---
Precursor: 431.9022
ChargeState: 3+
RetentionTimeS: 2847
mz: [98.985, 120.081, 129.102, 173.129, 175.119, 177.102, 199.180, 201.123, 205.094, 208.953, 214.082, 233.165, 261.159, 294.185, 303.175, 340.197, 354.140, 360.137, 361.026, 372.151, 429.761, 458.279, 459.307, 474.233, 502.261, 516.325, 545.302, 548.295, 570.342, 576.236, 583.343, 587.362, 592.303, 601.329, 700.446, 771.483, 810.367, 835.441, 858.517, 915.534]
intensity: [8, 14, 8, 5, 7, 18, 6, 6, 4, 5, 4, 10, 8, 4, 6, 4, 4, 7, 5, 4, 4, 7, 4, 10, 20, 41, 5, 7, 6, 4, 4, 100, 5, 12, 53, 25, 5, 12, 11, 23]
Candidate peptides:
  GFSSGSAIAGGVKR | secure
Mods: none
Molecular formula: C55H92N18O18
Theoretical neutral mass: 1292.6837 Da
Bonds covered: 9 of 13
From protein: Keratin, type II cytoskeletal 4 (Krt4, P07744)
Taxon: Mus musculus
Observed mass: 1292.685 Da
Stretches of unproven order: G1-F2, G11-K13
Interpreted peaks:
mz,ion
120.081,imm. F
175.119,y1
177.102,a2
205.094,b2
294.185,y6^2
429.761,y9^2
459.307,y4
516.325,y5
545.302,y12^2
576.236,b7-H2O
587.362,y6
700.446,y7
771.483,y8
858.517,y9
915.534,y10

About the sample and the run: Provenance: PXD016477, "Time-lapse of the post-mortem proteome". The sample analysed here came from Mus musculus. This study follows the proteome of the mouse mandible (dentary) through post-mortem time to see which cellular pathways persist or change after death. Dentaries from adult male mice kept at 21 °C after death were collected at 1, 3, 6, 24, 96, 168 and 720 h post-mortem, with three or four dentaries per time point, and compared by label-free spectral counting. Dentaries cleaned, crushed, HCl-demineralised; pellet resuspended in ammonium bicarbonate/DTT/urea, trypsin digested; nano-LC C18 120 min gradient on Q Exactive, DDA top-10, label-free spectral counting. Conditions of this sample: strain: CBB6F1; material: mandible (dentary); genotype: wild type; treatment: post-mortem at 21 °C; time: 24 h post-mortem. The digesting enzyme was trypsin. Source instrument: Q Exactive.